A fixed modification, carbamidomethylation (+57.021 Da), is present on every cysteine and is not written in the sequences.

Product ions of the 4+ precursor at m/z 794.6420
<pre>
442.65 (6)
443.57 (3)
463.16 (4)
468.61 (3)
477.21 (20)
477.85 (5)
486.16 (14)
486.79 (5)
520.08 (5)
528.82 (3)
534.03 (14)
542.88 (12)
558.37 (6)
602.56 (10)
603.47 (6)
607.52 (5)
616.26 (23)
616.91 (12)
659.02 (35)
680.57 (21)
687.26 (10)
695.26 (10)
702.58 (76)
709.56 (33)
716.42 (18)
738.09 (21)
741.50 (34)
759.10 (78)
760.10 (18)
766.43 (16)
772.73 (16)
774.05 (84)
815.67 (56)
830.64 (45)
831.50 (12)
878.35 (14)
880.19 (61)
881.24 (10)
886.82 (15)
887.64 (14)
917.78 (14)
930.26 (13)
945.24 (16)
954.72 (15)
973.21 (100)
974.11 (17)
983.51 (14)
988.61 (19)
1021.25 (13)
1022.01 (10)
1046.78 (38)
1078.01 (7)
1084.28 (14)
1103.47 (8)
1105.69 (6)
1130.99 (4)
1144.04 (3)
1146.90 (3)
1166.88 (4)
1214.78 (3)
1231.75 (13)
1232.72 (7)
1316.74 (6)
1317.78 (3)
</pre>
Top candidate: NN(-nh3)GGGHLNHSLFWELLSPNSEEKGTVVEK (prob. 30%) / N(-nh3)NGGGHLNHSLFWELLSPNSEEKGTVVEK (prob. 30%) / NNGGGHLN(-nh3)HSLFWELLSPNSEEKGTVVEK (prob. 15%)
The site of the modification is ambiguous.
Observed mass: 3174.539 Da
Fragment ions, assuming the first: 973.21 -> y17^2, 774.05 -> b14^2, 759.10 -> y14^2, 702.58 -> y13^2, 880.19 -> y16^2, 815.67 -> y15^2, 830.64 -> b15^2, 1046.78 -> y18^2, 659.02 -> y12^2, 709.56 -> b13^2, 616.26 -> b7-NH3 or b12^2, 486.16 -> b10^2, 1021.25 -> y28^3, 930.26 -> b17^2, 1231.75 -> b12, 542.88 -> b11^2, 1103.47 -> y19^2, 1232.72 -> b12 13C, 1316.74 -> y12, 1105.69 -> y10, 442.65 -> b9^2, 558.37 -> y5-NH3, 520.08 -> b6, 1146.90 -> y20^2, 1144.04 -> b21^2, 1317.78 -> y12 13C

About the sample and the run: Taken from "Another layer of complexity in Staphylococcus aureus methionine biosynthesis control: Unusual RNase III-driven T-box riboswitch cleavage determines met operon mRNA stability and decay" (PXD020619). The sample originates from Staphylococcus aureus subsp. aureus str. Newman. Recorded for this sample: strain: Newman; material: cells; medium: chemically defined medium without methionine; treatment: methionine addition after methionine deprivation; dose: 10 mM methionine. The protease here was trypsin. Fragment tolerance: 0.5 m/z.